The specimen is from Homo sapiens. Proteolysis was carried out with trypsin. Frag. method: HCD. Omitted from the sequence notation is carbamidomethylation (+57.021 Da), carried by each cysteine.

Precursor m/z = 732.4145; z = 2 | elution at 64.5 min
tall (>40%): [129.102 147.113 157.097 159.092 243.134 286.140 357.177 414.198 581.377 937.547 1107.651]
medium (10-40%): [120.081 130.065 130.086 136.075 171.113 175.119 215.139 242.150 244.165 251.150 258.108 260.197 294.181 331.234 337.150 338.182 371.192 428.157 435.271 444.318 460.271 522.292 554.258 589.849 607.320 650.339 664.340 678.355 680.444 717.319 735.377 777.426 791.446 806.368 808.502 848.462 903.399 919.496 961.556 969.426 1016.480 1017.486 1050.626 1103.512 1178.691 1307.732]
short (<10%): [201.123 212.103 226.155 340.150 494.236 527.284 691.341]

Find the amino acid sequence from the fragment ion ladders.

At charge 2+, a precursor m/z of 732.4145 gives a neutral mass of 1462.814 Da.

y series, read from the C-terminus, starting from water plus a proton (19.018):
y1 147.113: +128.095 = K
y2 260.197: +113.084 = L/I
y3 331.234: +71.037 = A
y4 444.318: +113.084 = L/I
y5 581.377: +137.059 = H
y6 680.444: +99.067 = V
y7 808.502: +128.058 = Q
y8 937.547: +129.045 = E
y9 1050.626: +113.079 = L/I
y10 1107.651: +57.025 = G
y11 1178.691: +71.040 = A
y12 1307.732: +129.041 = E
The gap from the last y ion to the whole peptide (MH+) is 156.09, which corresponds to a gap that may be R, or G + V (this step gives no order)

The b ladder begins at 1.007 (a proton) and is read from the N-terminus:
b 157.097: +156.090 = a gap that may be R, or G + V (this step gives no order)
b 286.140: +129.043 = E
b 357.177: +71.037 = A
b 414.198: +57.021 = G
b 527.284: +113.086 = L/I

Together the steps give [156.090 Da]EAGLEQVHLALK, with each open stretch written as its mass. I and L are not distinguished.

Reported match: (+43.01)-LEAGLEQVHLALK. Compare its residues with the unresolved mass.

The gap of 156.090 is (+43.01)-L, calculated 156.090.
Whole peptide: calculated 1462.814 Da, measured 1462.814.

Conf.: secure
Ions assigned:
129.10: a1
130.09: y1-NH3
147.11: y1
157.10: b1
171.11: internal-GL
215.14: internal-LE-CO
242.15: internal-AGL
243.13: internal-LE
251.15: internal-HL
258.11: internal-EQ
260.20: y2
286.14: b2
331.23: y3
357.18: b3
371.19: internal-LEQ
414.20: b4
435.27: internal-HLAL
444.32: y4
460.27: y8-H2O^2
494.24: internal-EQVH
527.28: b5
581.38: y5
589.85: y11^2
680.44: y6
808.50: y7
937.55: y8
1050.63: y9
1107.65: y10
1178.69: y11
1307.73: y12